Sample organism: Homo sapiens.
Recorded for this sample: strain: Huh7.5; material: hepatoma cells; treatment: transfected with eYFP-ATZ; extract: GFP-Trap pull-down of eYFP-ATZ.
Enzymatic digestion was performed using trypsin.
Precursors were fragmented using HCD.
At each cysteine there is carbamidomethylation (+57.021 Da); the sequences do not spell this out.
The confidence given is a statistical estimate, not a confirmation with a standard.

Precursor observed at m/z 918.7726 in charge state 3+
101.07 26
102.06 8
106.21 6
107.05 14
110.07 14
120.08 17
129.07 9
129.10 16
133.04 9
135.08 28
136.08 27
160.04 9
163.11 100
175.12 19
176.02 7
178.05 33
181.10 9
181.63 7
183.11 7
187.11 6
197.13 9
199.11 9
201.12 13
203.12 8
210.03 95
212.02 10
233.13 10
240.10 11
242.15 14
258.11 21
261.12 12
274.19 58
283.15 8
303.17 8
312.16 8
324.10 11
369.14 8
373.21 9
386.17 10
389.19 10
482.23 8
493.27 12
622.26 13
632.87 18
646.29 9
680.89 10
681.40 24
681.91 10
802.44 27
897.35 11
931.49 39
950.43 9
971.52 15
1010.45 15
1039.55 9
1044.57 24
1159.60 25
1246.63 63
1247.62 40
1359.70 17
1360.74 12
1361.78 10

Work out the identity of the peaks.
[(101.07, "imm(Q)"), (102.06, "imm(E)"), (133.04, "imm(C(cam))"), (136.08, "imm(Y)"), (175.12, "y1"), (274.19, "y2"), (324.10, "b2"), (386.17, "int(QEQ)"), (389.19, "int(LQM(+15.99))"), (622.26, "b5"), (802.44, "y7"), (897.35, "b7"), (931.49, "y8"), (1010.45, "b8"), (1044.57, "y9"), (1159.60, "y10"), (1246.63, "y11"), (1359.70, "y12")]

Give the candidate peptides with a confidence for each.
YCGQLQM(+15.99)IQEQISN(+0.98)LEAQITDVR
How sure: secure, 99%
Other possibilities: none close

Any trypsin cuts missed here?
Zero.

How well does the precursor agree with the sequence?
Calculation gives m/z 918.7740, hence an error of -1.5 ppm.